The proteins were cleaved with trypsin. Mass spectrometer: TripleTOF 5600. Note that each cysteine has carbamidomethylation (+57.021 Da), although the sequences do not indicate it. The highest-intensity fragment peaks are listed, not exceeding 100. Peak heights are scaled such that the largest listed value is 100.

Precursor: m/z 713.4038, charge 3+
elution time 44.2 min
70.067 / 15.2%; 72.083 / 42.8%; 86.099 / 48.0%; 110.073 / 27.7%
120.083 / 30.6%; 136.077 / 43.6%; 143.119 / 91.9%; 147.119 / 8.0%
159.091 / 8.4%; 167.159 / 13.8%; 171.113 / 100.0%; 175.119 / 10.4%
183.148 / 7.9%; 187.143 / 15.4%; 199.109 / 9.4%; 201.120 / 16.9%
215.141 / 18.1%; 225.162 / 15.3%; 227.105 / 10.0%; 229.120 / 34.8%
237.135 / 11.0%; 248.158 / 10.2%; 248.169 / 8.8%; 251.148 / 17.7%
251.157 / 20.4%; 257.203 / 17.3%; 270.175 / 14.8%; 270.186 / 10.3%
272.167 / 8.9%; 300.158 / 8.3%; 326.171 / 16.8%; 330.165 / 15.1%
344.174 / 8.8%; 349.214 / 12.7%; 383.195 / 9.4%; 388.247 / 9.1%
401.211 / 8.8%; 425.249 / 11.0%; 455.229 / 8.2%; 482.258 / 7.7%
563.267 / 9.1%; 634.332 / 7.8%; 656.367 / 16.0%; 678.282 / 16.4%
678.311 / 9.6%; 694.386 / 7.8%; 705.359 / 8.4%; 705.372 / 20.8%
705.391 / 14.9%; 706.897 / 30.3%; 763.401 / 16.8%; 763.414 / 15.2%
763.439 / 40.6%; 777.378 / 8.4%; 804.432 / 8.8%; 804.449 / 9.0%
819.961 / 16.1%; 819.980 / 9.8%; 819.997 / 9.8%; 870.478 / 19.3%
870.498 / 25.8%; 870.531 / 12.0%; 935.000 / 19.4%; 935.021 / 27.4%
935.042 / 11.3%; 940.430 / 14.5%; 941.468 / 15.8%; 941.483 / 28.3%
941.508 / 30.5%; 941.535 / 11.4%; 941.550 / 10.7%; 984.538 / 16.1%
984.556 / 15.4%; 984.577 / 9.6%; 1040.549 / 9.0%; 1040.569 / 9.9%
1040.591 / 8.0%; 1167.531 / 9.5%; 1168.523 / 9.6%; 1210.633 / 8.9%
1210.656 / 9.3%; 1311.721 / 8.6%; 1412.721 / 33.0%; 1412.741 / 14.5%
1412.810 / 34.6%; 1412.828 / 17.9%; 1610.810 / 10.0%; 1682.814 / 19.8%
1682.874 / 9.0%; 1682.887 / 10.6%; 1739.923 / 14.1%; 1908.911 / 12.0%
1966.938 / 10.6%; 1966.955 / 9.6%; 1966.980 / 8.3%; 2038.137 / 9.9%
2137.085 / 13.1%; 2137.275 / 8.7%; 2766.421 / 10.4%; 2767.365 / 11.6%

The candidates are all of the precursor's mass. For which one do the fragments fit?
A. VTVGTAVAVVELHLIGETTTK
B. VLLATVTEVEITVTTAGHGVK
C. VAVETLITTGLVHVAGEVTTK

It's C: VAVETLITTGLVHVAGEVTTK.

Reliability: 99%
Fragment assignments: {"72.08": "imm. V", "86.10": "imm. L/I", "110.07": "imm. H", "143.12": "a2", "171.11": "b2", "248.16": "y2", "270.19": "b3", "300.16": "int(AVE)", "330.17": "int(VET)", "349.21": "y3", "482.26": "b5-H2O", "634.33": "y6", "656.37": "y13²⁺", "705.37": "y7", "706.90": "y14²⁺", "763.44": "y15²⁺", "804.45": "y8", "819.98": "y16²⁺", "870.50": "y17²⁺", "935.02": "y18²⁺", "941.51": "y9", "984.56": "y19²⁺", "1040.57": "y10", "1210.66": "y12", "1311.72": "y13"}